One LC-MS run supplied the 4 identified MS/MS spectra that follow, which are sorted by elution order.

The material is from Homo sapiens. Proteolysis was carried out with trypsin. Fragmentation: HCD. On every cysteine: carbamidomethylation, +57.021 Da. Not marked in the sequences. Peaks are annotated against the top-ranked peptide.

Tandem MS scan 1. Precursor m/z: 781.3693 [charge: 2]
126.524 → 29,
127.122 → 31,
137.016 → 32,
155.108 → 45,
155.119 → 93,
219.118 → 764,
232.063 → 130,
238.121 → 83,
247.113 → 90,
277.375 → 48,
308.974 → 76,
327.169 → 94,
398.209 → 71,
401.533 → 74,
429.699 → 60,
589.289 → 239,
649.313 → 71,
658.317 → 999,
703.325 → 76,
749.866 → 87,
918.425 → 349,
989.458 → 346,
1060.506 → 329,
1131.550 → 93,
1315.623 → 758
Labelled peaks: {"y5": 589.289, "y6": 703.325, "y8": 918.425, "y9": 989.458, "y10": 1060.506, "y11": 1131.550, "y13": 1315.623, "y13^2": 658.317, "b2": 247.113, "y13-18^2": 649.313, "a2": 219.118, "internal PSAA": 327.169, "internal PSAAA": 398.209}
Suggested sequence: M(ox)VPSAAASQNPESEK
Reliability: confident
Alternatives: nothing close

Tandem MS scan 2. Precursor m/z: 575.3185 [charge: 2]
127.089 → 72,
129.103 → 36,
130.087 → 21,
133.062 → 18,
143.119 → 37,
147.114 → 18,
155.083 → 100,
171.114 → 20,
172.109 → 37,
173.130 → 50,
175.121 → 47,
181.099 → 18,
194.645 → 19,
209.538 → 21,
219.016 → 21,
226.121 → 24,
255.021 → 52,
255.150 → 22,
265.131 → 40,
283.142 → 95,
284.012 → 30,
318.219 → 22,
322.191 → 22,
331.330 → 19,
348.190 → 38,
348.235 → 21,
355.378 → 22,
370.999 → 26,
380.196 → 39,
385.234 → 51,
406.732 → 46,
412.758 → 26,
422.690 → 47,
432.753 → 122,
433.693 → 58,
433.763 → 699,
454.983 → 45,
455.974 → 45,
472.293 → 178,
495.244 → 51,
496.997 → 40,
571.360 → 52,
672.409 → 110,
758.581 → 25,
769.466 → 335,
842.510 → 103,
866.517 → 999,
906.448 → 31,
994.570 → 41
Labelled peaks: {"y1": 175.121, "y4": 472.293, "y5": 571.360, "y6": 672.409, "y7": 769.466, "y7^2": 385.234, "y8": 866.517, "y8^2": 433.763, "y9": 994.570, "b2": 155.083, "b3": 283.142, "b4": 380.196, "b3-18": 265.131, "a2": 127.089, "a3": 255.150, "internal PQ": 226.121}
Suggested sequence: GPQPPTVSPIR isolated at M+1
Reliability: probable
Alternatives: nothing close

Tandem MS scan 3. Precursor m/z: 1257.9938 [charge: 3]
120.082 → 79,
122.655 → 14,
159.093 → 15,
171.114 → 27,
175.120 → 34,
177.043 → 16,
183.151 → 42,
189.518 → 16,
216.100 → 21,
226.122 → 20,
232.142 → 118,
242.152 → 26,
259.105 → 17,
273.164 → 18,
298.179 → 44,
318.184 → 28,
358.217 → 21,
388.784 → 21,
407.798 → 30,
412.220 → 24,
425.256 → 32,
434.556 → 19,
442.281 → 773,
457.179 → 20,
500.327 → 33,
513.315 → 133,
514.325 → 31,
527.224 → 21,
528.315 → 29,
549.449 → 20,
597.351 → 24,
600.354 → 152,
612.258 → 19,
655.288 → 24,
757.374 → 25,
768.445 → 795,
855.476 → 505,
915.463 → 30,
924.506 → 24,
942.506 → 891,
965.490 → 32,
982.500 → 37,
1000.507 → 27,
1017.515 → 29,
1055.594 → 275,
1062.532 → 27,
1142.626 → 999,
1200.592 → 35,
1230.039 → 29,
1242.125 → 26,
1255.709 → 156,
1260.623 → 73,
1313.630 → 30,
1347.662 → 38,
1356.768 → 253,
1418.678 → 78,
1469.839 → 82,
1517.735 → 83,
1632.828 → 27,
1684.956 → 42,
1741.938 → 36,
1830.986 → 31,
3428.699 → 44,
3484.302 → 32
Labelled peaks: {"y1": 175.120, "y2": 232.142, "y4": 442.281, "y5": 513.315, "y6": 600.354, "y8": 768.445, "y9": 855.476, "y10": 942.506, "y11": 1055.594, "y12": 1142.626, "y13": 1255.709, "y14": 1356.768, "y15": 1469.839, "y17": 1684.956, "y18": 1741.938, "b2": 171.114, "b3": 318.184, "b5": 528.315, "b11": 1017.515, "b13": 1260.623, "b14": 1347.662, "b15": 1418.678, "b16": 1517.735, "y4-17": 425.256, "y10-18": 924.506, "b6-18": 597.351, "a5": 500.327, "internal NT": 216.100, "internal LQ": 242.152, "internal SNG": 259.105, "internal PLS": 298.179, "internal FPL": 358.217, "internal PLSN": 412.220, "immonium F": 120.082, "immonium W": 159.093}
Suggested sequence: AVFPLSNGSSGGWSAVLQASNGNTLTISISSPASAPIGR
Reliability: confident
Alternatives: nothing close

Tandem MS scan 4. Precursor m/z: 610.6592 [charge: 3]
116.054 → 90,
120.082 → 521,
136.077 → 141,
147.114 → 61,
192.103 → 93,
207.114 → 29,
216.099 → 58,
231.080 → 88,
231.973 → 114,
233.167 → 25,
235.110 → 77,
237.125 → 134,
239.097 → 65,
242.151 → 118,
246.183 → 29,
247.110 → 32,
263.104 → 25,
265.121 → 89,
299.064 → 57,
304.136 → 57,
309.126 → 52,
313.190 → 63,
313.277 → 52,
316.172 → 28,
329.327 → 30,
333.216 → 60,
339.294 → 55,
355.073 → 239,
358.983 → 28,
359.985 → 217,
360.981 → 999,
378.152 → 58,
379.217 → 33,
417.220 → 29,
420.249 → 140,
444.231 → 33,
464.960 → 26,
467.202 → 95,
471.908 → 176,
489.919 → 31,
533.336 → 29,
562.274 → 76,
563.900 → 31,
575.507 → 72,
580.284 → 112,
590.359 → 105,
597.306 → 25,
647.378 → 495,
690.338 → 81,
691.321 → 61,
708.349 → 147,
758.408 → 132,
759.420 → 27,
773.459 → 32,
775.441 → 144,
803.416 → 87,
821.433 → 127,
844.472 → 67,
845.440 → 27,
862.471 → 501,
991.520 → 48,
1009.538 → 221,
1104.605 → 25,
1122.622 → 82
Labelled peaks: {"y1": 147.114, "y2": 246.183, "y3": 333.216, "y4": 420.249, "y5": 533.336, "y6": 590.359, "y7": 647.378, "y8": 775.441, "y9": 862.471, "y10": 1009.538, "y11": 1122.622, "b2": 265.121, "b4": 467.202, "b5": 580.284, "b6": 708.349, "b7": 821.433, "y8-17": 758.408, "y8-18^2": 379.217, "y9-18": 844.472, "y9-17": 845.440, "y10-18": 991.520, "y11-18": 1104.605, "b2-18": 247.110, "b3-18": 378.152, "b5-18": 562.274, "b6-18": 690.338, "b6-17": 691.321, "b7-18": 803.416, "a2": 237.125, "internal FS-28": 207.114, "internal SQ": 216.099, "internal FS": 235.110, "internal LQ": 242.151, "internal TMA": 304.136, "internal ALQ": 313.190, "internal MAL": 316.172, "internal TMAL": 417.220, "internal MALQ": 444.231, "immonium F": 120.082, "immonium Y": 136.077}
Suggested sequence: YTMALQIFSQGGISSVK
Reliability: confident
Alternatives: nothing close